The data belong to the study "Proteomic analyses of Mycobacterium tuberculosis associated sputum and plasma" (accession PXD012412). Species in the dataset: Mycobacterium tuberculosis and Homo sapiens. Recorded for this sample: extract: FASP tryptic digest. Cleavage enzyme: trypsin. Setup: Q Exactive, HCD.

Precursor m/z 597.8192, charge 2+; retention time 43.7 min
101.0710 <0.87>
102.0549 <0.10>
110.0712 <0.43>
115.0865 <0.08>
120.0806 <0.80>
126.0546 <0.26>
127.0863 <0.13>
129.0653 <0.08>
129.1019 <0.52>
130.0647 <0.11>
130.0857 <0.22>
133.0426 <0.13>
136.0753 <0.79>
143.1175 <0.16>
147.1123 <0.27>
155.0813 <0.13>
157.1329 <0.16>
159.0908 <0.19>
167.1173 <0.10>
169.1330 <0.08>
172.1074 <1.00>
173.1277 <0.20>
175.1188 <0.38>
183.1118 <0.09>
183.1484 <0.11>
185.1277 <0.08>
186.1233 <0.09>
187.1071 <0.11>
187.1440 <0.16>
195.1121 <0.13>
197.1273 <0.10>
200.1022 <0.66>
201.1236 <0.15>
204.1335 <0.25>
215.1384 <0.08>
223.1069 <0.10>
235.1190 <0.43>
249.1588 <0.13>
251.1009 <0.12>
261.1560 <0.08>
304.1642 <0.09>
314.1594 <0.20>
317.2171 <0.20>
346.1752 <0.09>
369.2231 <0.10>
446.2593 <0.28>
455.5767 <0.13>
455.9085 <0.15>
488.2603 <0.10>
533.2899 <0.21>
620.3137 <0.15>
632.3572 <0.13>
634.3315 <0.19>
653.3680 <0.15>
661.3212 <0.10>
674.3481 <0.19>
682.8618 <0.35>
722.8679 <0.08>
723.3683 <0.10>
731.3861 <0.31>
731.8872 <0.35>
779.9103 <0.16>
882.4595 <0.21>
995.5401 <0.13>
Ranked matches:
  [+57.0215]-AALSYVSEIGK (prob. 85%)
  other (prob. 15%)
PTMs: carbamidomethylation on the N-terminus
Backbone bonds with an ion: 9 of 10
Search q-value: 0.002
Observed mass: 1193.624 Da
Order not fixed by the main ion series: S4-Y5
Peak labels:
172.1074: a2
101.0710: a1
136.0753: imm Y
200.1022: b2
129.1019: y1-H2O
446.2593: y4
147.1123: y1
204.1335: y2
130.0857: y1-NH3
533.2899: y5
882.4595: y8
317.2171: y3
173.1277: internal LS-CO
157.1329: internal AL-CO
201.1236: internal LS
995.5401: y9
632.3572: y6
251.1009: internal SY
187.1071: y2-NH3
102.0549: imm E
223.1069: internal SY-CO
186.1233: y2-H2O
183.1118: internal LS-H2O
185.1277: internal AL
129.0653: b1